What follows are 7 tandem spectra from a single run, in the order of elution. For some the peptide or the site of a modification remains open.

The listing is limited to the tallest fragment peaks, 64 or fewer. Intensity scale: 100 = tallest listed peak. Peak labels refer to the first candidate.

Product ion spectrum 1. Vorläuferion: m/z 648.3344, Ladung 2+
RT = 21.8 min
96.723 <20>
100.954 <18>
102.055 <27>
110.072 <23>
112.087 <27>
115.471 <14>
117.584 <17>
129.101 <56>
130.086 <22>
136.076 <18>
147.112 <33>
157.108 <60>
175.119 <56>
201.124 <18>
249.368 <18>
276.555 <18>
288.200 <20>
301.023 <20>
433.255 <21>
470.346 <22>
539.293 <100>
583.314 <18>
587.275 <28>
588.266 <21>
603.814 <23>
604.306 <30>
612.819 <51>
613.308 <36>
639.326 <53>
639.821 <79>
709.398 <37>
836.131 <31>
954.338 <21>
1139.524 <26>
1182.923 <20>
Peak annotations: nothing assigned
Peptide: no reliable match
Observed mass: 1294.654 Da

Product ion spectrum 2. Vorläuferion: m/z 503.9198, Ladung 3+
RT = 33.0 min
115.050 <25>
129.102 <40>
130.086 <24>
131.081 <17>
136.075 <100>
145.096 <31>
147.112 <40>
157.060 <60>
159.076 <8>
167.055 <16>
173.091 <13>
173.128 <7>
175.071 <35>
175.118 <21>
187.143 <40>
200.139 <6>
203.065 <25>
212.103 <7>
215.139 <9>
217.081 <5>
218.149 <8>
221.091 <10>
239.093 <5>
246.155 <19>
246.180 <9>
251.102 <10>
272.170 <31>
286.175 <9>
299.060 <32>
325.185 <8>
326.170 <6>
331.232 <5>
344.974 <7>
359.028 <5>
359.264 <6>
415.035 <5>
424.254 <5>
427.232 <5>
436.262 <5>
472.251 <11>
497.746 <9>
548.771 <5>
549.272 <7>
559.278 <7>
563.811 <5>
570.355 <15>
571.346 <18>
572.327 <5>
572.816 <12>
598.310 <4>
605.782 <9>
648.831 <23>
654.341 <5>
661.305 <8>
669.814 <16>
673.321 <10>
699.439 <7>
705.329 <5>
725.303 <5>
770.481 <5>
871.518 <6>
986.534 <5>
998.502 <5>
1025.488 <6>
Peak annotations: nothing assigned
Peptide: none found
Observed mass: 1508.738 Da

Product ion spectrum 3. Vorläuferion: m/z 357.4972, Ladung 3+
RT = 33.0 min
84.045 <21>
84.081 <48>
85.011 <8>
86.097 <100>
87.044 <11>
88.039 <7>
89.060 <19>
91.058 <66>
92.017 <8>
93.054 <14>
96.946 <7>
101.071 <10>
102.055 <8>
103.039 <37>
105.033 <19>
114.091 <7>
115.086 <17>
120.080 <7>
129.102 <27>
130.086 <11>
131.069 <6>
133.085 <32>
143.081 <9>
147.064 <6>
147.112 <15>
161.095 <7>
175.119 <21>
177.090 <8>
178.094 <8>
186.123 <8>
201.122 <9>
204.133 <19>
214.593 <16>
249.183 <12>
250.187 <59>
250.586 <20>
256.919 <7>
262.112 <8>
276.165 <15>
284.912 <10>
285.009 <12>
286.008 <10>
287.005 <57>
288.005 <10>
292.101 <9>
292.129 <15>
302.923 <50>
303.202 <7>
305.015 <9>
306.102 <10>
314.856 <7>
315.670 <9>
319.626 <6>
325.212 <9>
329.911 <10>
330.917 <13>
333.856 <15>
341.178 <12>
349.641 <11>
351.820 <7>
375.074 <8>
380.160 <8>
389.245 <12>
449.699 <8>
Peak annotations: nothing assigned
Peptide: none found
Observed mass: 1069.470 Da

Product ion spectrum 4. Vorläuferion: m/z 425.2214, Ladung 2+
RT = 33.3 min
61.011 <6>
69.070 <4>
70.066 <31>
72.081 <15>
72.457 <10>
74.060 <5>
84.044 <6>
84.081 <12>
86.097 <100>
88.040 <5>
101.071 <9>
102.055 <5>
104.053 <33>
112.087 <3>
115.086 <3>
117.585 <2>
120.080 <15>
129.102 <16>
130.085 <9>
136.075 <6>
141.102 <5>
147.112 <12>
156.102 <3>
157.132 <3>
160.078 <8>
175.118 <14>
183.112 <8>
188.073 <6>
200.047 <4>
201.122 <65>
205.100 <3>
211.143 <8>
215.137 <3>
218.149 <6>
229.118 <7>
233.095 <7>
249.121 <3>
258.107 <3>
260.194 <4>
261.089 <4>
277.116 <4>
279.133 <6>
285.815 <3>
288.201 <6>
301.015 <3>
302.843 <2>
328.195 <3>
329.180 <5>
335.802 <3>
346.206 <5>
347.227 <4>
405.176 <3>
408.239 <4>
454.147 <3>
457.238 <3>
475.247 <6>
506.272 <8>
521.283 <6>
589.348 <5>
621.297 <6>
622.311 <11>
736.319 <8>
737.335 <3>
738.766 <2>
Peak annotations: 147.112 y1+ +K, 260.194 y2+ +L, 347.227 y3+ +S, 589.348 y5+ +EL, 261.089 b2+ +ME, 129.102 y1-H2O+, 130.085 y1-NH3+, 233.095 a2+, 84.044 E-H2O immonium, 84.081 K-NH3 immonium, 86.097 L/I immonium, 102.055 E immonium, 104.053 M immonium
Peptide: MEELSLK (confidence 35%); or other (confidence 65%)
Observed mass: 848.428 Da

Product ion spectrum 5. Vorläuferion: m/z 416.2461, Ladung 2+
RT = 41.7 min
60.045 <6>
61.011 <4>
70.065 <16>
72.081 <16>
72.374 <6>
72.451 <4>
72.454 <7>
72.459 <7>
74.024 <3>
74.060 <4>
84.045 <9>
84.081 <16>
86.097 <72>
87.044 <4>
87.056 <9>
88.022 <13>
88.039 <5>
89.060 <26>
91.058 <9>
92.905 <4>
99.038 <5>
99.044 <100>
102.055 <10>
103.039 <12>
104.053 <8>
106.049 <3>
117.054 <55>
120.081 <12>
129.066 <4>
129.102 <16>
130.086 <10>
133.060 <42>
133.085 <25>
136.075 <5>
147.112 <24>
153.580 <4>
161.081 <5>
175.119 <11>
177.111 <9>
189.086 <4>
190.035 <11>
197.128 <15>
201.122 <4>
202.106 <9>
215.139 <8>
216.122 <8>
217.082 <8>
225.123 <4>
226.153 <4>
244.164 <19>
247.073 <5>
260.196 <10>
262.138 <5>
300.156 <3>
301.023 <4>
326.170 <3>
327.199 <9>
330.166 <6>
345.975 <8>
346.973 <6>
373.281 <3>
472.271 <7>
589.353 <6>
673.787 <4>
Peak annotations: nothing assigned
Peptide: no confident match
Observed mass: 830.478 Da

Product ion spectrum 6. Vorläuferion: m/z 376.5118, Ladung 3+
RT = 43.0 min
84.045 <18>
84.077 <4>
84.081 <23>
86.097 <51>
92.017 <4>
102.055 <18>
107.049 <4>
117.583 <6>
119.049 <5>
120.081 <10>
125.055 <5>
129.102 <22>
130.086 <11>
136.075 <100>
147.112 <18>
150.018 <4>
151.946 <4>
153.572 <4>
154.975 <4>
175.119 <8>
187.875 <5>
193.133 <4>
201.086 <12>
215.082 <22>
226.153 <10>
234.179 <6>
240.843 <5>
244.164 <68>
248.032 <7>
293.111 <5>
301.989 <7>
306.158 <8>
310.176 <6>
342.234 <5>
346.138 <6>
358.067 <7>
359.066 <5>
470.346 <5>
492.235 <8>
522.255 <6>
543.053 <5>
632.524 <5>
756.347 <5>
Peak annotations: 147.112 y1+ +K, 244.164 y2+ +P, 522.255 y4+ +YD, 201.086 b2+ +EA, 129.102 y1-H2O+, 130.086 y1-NH3+, 226.153 y2-H2O+, 346.138 b3-H2O+, 102.055 a1+, 293.111 YE internal, 84.045 E-H2O immonium, 84.081 K-NH3 immonium, 86.097 L/I immonium, 136.075 Y immonium
Peptide: EAYELYDPK (confidence 95%)
Molecular formula: C52H74N10O18
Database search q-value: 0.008
Observed mass: 1126.514 Da
Order not fixed by the main ion series: E1-A2, Y3-L5, Y6-D7

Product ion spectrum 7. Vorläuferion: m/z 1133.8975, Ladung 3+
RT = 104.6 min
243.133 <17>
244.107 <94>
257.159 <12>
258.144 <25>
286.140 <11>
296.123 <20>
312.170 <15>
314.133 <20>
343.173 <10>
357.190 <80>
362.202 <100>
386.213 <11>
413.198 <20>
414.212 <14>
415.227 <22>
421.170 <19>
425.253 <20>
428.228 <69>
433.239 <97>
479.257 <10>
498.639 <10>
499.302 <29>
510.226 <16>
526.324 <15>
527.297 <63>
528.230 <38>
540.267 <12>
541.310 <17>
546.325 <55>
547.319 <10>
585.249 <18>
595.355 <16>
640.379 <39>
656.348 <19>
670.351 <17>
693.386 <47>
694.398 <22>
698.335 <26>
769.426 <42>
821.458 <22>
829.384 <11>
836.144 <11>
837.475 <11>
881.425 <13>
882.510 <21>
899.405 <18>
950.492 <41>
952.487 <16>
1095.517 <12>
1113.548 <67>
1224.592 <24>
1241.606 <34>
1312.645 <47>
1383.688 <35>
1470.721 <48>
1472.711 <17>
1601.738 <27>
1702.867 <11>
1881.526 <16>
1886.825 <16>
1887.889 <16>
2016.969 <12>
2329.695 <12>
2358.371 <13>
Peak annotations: nothing assigned
Peptide: unidentified
Observed mass: 3398.671 Da

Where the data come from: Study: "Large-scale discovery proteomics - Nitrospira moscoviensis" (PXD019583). The sample was taken from Nitrospira moscoviensis. Proteins were digested with trypsin. Run on Q Exactive.